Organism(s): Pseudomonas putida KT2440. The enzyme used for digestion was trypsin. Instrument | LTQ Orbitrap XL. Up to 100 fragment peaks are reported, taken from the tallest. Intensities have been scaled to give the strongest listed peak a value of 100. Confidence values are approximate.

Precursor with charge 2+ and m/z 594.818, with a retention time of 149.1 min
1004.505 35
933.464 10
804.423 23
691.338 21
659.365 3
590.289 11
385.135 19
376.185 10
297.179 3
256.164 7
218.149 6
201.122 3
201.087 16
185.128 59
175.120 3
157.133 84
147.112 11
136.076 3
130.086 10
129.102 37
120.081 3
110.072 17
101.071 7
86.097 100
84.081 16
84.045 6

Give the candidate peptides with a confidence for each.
{"ALAELTGWEAK": "99%"}

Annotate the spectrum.
147.112 is y1, 218.149 is y2, 590.289 is y5, 691.338 is y6, 804.423 is y7, 933.464 is y8, 1004.505 is y9, 185.128 is b2, 256.164 is b3, 129.102 is y1-H2O, 130.086 is y1-NH3, 201.122 is y2-NH3, 157.133 is a2, 201.087 is internal AE, 84.045 is imm(E-H2O), 84.081 is imm(K-NH3), 86.097 is imm(L/I)

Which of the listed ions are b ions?
b2 and b3.

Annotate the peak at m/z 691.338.
That's y6 at m/z 691.338, in other words the last 6 residues (TGWEAK), charge 1+.